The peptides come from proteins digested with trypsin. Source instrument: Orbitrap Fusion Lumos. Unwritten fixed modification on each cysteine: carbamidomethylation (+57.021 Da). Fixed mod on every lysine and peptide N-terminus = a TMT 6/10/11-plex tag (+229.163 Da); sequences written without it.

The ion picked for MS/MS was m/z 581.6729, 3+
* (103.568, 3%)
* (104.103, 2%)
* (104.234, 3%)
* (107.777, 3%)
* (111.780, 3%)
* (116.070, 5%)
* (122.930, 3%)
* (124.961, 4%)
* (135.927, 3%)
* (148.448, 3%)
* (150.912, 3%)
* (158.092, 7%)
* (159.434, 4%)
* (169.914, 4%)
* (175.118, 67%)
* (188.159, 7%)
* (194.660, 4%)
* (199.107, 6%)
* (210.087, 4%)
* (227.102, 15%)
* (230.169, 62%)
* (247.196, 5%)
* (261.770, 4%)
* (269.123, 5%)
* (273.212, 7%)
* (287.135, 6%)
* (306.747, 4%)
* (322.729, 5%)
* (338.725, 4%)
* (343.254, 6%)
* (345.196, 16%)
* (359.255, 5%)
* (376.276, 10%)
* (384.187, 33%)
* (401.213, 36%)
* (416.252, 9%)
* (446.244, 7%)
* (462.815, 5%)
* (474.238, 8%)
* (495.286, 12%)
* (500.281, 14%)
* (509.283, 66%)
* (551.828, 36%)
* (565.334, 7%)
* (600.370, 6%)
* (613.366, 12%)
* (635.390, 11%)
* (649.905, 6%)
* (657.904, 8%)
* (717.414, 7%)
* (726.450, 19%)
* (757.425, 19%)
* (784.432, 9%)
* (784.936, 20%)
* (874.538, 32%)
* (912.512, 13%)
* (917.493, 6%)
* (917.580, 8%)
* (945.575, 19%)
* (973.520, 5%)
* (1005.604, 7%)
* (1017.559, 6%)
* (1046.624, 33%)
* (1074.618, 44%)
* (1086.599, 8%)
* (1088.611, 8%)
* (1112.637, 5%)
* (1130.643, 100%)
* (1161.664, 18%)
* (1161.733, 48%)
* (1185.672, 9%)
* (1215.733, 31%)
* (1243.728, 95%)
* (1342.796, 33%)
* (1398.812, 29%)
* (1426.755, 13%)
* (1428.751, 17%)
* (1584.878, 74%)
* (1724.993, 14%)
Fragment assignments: 175.118 y1 +R, 401.213 y3 +PE, 500.281 y4 +V, 613.366 y5 +L, 726.450 y6 +L, 912.512 y8 +GE, 635.390 y9^2+ +K, 1398.812 y10 +E, 345.196 b1 +D, 474.238 b2 +E, 416.252 b3^2+ +K, 1017.559 b5 +GE, 509.283 b5^2+, 1130.643 b6 +L, 1243.728 b7 +L, 1342.796 b8 +V, 158.092 y1-NH3, 287.135 y2-NH3, 384.187 y3-NH3, 1112.637 b6-H2O, 446.244 a2, 1215.733 a7, 199.107 internal-PE-CO, 227.102 internal-PE, 230.169 cleaved tag
Best candidate: DEKGELLVPER
Assignment confidence: confident, 99%
Theoretical neutral mass: 1741.9980 Da
Intensity explained: 54%
Bond coverage: 8 of 10
Precursor neutral mass: 1741.997 Da